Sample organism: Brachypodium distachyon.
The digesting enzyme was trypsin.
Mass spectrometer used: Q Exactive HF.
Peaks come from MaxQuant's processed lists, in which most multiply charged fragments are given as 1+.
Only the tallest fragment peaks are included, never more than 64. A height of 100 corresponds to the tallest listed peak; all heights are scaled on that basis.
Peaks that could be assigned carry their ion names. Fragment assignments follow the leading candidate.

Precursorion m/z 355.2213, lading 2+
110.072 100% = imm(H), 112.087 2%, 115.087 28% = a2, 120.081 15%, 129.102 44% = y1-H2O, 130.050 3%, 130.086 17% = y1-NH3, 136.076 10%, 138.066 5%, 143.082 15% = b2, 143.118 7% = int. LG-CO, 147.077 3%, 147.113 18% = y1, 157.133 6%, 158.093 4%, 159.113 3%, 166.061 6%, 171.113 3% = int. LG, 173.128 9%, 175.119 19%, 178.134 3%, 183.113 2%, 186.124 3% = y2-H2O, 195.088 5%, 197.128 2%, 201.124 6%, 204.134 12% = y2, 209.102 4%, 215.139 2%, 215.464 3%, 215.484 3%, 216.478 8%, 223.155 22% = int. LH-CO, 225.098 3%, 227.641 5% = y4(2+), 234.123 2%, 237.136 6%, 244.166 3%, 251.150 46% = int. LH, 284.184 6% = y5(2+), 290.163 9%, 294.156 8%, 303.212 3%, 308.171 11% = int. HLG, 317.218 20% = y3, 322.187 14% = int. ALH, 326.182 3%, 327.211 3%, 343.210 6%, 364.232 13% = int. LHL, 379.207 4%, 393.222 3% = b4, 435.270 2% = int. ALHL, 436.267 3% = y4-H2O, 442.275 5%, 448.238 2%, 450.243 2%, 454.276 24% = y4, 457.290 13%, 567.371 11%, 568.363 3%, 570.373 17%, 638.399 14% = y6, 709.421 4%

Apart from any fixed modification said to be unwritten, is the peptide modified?
No, nothing to report.

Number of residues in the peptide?
7 residues.

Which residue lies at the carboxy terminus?
K (lysine).

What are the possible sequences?
#1 AALHLGK [99%]

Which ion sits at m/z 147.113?
The peak at m/z 147.113 is y1: the last residue (K), charge 1+.

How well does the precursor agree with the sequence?
The computed m/z is 355.2214; the error is therefore -0.3 ppm.

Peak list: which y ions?
y1, y2, y3, y4, y5 and y6.